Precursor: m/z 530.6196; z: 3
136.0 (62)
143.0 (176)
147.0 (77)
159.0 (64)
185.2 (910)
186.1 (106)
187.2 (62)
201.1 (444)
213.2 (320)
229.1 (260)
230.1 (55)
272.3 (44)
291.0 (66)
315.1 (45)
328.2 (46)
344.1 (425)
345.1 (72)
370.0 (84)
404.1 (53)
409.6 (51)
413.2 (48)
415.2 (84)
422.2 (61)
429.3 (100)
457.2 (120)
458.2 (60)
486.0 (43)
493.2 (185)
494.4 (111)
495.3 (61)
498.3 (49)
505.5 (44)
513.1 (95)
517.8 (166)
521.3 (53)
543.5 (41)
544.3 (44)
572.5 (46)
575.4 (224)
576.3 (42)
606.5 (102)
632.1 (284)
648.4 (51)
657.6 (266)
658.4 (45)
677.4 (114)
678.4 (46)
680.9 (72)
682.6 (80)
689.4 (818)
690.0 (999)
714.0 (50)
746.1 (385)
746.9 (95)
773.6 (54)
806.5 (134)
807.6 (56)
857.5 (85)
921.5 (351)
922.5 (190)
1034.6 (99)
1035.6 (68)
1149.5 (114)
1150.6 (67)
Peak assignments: 147.0 [y1 +K], 422.2 [y3 +M(+15.99)K], 606.5 [y5 +LA], 677.4 [y6 +A], 806.5 [y7 +E], 921.5 [y8 +D], 1034.6 [y9 +I], 517.8 [y9 2+], 1149.5 [y10 +D], 575.4 [y10 2+], 632.1 [y11 2+ +L], 689.4 [y12 2+ +D], 746.1 [y13 2+ +I], 213.2 [b2 +VI], 328.2 [b3 +D], 457.2 [b8 2+], 185.2 [a2], 493.2 [y4 or b9 2+], 678.4 [y6 13C], 807.6 [y7 13C], 922.5 [y8 13C], 1035.6 [y9 13C]
What it could be:
1. VIDLDIDEALAM(+15.99)KK (confident)
Chemical formula: C69H120N16O24S; Explained intensity: 50%; Backbone bonds with an ion: 11 of 13; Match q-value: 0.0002; From protein: ATP-dependent 6-phosphofructokinase (pfkA, B8I6U8); Organism: Ruminiclostridium cellulolyticum; Residues whose order the peaks leave open: L10-A11, M12-K13

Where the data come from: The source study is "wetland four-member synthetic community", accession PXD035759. The sample: organism: Ruminiclostridium cellulolyticum + Desulfovibrio vulgaris + Methanospirillum hungatei + Methanosaeta concilii; strain: H10 + Hildenborough + JF-1 + GP6; material: cells (quad-culture cell pellet); medium: modified VM medium with 10 g/L cellulose. The digestion used trypsin. The measurements used LTQ Orbitrap Elite as the mass spectrometer and HCD for fragmentation. Low-resolution MS/MS; allow 0.5 m/z on fragment masses.